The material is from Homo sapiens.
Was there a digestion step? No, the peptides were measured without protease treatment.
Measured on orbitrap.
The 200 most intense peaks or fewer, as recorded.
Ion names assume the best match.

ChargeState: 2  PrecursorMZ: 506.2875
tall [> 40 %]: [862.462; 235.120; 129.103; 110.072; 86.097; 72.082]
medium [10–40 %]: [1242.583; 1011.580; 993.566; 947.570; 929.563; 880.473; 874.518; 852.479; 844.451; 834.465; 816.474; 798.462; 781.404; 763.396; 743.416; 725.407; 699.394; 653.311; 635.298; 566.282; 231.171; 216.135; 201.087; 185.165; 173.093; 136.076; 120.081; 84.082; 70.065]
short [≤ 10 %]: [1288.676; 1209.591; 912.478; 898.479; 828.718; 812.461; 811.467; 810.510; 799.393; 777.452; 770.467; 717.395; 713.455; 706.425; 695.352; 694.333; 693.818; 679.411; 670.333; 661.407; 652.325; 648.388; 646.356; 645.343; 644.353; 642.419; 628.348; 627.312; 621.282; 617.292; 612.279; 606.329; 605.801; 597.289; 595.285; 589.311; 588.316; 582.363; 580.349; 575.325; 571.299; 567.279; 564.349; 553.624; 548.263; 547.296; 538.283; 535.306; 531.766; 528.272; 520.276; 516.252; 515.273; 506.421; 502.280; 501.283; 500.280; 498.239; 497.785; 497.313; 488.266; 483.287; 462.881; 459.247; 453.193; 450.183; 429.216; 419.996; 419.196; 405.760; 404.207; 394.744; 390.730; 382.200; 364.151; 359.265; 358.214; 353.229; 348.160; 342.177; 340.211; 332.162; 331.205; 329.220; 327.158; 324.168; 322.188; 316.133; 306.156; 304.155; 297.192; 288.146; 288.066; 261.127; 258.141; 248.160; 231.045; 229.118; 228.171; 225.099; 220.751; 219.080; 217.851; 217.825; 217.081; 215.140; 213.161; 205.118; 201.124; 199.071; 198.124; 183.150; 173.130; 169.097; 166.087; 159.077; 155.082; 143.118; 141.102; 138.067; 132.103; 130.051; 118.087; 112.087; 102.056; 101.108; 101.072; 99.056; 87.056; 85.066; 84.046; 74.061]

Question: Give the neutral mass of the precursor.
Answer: Applying (m/z − 1.00728) × 2 yields 1010.560 Da.

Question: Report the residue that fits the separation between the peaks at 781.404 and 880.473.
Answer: Spacing 99.069 -> valine (V), residue mass 99.068.

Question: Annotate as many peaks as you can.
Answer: y1 = 132.103; y2 = 231.171; y3 = 359.265; y6 = 706.425; y7 = 777.452; y8 = 874.518; b2 = 235.120; b3 = 306.156; b4 = 453.193; b5 = 566.282; b6 = 653.311; b6++ = 327.158; b7 = 781.404; b8 = 880.473; y2-H2O = 213.161; y4-NH3++ = 215.140; y6-CH4SO = 642.419; y7-CH4SO = 713.455; y8-CH4SO = 810.510; b3-H2O = 288.146; b5-CH4SO = 502.280; b5-H2O = 548.263; b6-CH4SO = 589.311; b6-H2O = 635.298; b7-H2O = 763.396; b7-H2O++ = 382.200; b8-CH4SO = 816.474; b8-H2O = 862.462; a5 = 538.283; a8 = 852.479; PA-CO internal = 141.102; PA internal = 169.097; LS-CO internal = 173.130; SK-H2O internal = 198.124; LS internal = 201.124; SK internal = 216.135; AM[+15.9949] internal = 219.080; KV internal = 228.171; M[+15.9949]L internal = 261.127; PAM[+15.9949] internal = 316.133; LSK internal = 329.220; M[+15.9949]LS internal = 348.160; AM[+15.9949]LS internal = 419.196; PAM[+15.9949]L internal = 429.216; PAM[+15.9949]LS internal = 516.252; imm. P = 70.065; imm. V = 72.082; imm. K-NH3 = 84.082; imm. L/I = 86.097; imm. K = 101.108; imm. H = 110.072

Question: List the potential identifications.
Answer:
#1 HPAM[+15.9949]LSKVL	secure, 99%

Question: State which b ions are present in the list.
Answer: b2, b3, b4, b5, b6, b7 and b8.

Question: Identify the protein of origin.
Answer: Ubiquitin carboxyl-terminal hydrolase 9X (USP9X, Q93008), residues 1706 to 1714.

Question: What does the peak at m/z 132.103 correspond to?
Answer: Ion: y1. m/z: 132.103. Corresponds to the last residue (L), charge 1+.